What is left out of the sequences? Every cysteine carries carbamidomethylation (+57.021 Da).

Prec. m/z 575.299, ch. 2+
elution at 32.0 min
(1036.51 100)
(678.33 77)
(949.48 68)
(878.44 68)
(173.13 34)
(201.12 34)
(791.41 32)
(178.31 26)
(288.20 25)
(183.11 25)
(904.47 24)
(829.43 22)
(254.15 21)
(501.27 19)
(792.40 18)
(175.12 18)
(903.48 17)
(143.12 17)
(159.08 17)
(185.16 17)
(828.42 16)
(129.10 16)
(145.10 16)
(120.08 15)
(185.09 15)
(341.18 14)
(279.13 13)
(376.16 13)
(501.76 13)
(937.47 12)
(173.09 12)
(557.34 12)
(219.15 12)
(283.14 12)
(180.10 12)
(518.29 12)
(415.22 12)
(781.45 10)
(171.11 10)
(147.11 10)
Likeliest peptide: ISASICELTR, 99%
Intensity explained: 56% | Cleavages seen: 7 of 9 | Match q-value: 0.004 | Neutral mass: 1148.583 Da | Specificity: one end was not made by the enzyme | Order taken from the database: E7-T9
Fragment ions: internal SA at 159.08; a2 at 173.13; y1 at 175.12; b2-18 at 183.11; b2 at 201.12; b3-18 at 254.15; y4-17 at 501.27; y4 at 518.29; y5 at 678.33; y6 at 791.41; y7 at 878.44; y8 at 949.48; y9 at 1036.51

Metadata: Species: Arabidopsis thaliana. Sample conditions: treatment: anti-FLAG immunoprecipitation. The protease used was trypsin. Instrument: Orbitrap Fusion Lumos; fragmentation: HCD.